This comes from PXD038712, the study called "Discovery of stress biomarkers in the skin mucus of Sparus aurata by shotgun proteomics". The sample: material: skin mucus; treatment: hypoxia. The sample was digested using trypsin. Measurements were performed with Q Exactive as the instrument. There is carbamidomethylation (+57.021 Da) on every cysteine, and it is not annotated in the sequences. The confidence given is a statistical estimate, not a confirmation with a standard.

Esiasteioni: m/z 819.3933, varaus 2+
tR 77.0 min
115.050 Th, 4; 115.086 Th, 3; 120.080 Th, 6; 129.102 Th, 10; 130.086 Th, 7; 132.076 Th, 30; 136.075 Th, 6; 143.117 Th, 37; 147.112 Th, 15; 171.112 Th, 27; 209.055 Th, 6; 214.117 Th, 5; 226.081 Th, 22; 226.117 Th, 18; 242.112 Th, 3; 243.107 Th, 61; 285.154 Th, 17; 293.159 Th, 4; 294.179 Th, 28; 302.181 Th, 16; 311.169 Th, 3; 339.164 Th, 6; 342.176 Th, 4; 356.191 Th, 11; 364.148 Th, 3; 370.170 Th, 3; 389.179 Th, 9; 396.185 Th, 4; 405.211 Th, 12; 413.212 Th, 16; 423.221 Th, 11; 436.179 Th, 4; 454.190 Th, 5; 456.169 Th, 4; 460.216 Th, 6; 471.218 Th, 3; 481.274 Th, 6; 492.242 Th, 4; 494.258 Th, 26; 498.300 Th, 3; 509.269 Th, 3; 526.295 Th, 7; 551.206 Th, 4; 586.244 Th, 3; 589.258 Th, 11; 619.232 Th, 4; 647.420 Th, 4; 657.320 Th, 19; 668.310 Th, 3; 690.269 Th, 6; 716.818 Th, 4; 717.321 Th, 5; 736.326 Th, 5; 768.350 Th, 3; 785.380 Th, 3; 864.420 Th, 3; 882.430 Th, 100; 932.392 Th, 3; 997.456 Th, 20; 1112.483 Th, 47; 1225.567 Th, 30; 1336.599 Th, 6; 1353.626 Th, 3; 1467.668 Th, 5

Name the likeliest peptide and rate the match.
1) AVNQLDDPQYAEFK (0.99)

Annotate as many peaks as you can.
147.112: y1
294.179: y2
423.221: y3
494.258: y4
657.320: y5
785.380: y6
882.430: y7
997.456: y8
1112.483: y9
1225.567: y10
1353.626: y11
1467.668: y12
171.112: b2
285.154: b3
413.212: b4
526.295: b5
129.102: y1-H2O
130.086: y1-NH3
405.211: y3-H2O
768.350: y6-NH3
864.420: y7-H2O
1336.599: y11-NH3
668.310: y11-H2O(2+)
396.185: b4-NH3
509.269: b5-NH3
143.117: a2
498.300: a5
214.117: int. VN
226.117: int. PQ
243.107: int. NQ
342.176: int. VNQ
356.191: int. NQL
364.148: int. YAE
389.179: int. PQY
456.169: int. DDPQ
460.216: int. PQYA
471.218: int. NQLD
589.258: int. PQYAE
736.326: int. PQYAEF
120.080: F immonium
136.075: Y immonium

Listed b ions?
b2, b3, b4 and b5.

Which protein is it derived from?
Apolipoprotein A-I (apoa1, O42175), residues 50 to 63 (other genes whose proteins hold it: 1).

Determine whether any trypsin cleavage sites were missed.
No missed sites.

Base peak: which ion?
m/z 882.430 is y7: the last 7 residues (PQYAEFK), charge 1+.